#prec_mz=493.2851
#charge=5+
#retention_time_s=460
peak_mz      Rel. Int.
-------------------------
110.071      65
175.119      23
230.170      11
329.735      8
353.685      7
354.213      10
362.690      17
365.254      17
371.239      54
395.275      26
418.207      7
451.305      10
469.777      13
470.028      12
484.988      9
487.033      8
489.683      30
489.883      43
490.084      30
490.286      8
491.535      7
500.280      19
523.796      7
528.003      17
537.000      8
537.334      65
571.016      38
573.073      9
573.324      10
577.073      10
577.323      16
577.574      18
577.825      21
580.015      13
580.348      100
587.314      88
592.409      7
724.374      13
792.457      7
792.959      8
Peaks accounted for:
175.119 → y1
371.239 → y3
500.280 → y4
587.314 → y5
724.374 → y6
362.690 → y6++
329.735 → b2++
365.254 → b3++
592.409 → b5++
395.275 → b5+++
451.305 → b7+++
537.334 → b9+++
580.348 → b10+++
354.213 → y3-NH3
353.685 → y6-H2O++
418.207 → y7-H2O++
489.683 → p-H2O^5
489.883 → p-NH3^5
110.071 → imm. H
230.170 → tag ion
490.084 → p-NH3^5 M+1
490.286 → p-NH3^5 M+2
Possible identities:
- [+229.1629]-K[+229.1629]AAPK[+229.1629]PAEEEHSEPVR	0.99
Mods: a TMT 6/10/11-plex tag on the N-terminus, a TMT 6/10/11-plex tag on K1 and a TMT 6/10/11-plex tag on K5
Monoisotopic mass: 2461.3898 Da
Mass error: -0.3 ppm
Cleavages seen: 10 of 15
From protein: Putative myosin I binding protein (CTHT_0037770, G0S869)
Measured neutral mass: 2461.389 Da
Stretches of unproven order: K1-A2, P4-K5, P6-A7, P14-V15

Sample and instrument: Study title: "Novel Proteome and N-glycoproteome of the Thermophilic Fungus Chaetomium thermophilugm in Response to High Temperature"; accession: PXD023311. Sample: Thermochaetoides thermophila. The study asks how the thermophilic fungus Chaetomium thermophilum adapts to high temperature. Mycelia grown for 3 days at the minimum, optimum and maximum growth temperatures (30, 50 and 55 °C) were compared by TMT-labelled quantitative proteomics and HILIC-enriched N-glycoproteomics. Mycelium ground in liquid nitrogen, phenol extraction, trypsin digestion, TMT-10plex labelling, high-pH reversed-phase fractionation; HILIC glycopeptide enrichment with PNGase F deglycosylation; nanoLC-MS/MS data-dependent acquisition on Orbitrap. Sample conditions: strain: CGMCC 3.17990; material: mycelium; medium: CCM medium; time: 3 days growth; temperature: 30, 50 and 55 °C mixed in one TMT set; fraction: 13. Proteolysis was carried out with trypsin. The measurements used Q Exactive Plus as the mass spectrometer and HCD for fragmentation.